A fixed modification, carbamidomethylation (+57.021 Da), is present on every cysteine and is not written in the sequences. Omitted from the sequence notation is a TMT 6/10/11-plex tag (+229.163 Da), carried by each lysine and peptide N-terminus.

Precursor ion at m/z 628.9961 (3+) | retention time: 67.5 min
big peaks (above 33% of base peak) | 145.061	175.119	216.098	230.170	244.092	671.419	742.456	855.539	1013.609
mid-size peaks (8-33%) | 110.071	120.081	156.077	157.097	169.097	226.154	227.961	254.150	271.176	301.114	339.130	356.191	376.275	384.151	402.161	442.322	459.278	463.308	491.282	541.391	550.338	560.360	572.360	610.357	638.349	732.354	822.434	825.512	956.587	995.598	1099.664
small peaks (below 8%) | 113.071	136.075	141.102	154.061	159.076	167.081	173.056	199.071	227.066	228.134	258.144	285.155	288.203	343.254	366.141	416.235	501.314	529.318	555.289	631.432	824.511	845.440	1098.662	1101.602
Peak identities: [(376.275, "y(1) +K"), (463.308, "y(2) +S"), (550.338, "y(3) +S"), (491.282, "b(2) +FN"), (638.349, "b(3) +F"), (822.434, "b(5) +PS"), (610.357, "a(3)"), (120.081, "Imm-F"), (230.170, "cleaved tag")]
Peptide call: FNFPSPAEDTSSK
Match confidence: 0.90
PTMs: only the fixed ones; Elemental formula: C79[13C]8H131N17[15N]2O27; Precursor mass error: -0.3 ppm; Explained intensity: 16%; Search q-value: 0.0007; Protein: UPF0488 protein CG14286 (CG14286, Q9VE11); Organism: Drosophila melanogaster; Order taken from the database: F1-N2, P4-S5, P6-T10

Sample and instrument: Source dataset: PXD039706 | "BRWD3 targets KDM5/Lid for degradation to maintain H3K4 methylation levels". Species: Drosophila melanogaster. Experimental condition: material: embryos; time: 18-24 h after egg laying; extract: anti-HA immunoprecipitation; mixed conditions: BRWD3-HA IP and Oregon-R control IP, 3 replicates each. Proteolytic enzyme: trypsin. Acquired on Orbitrap Fusion with HCD.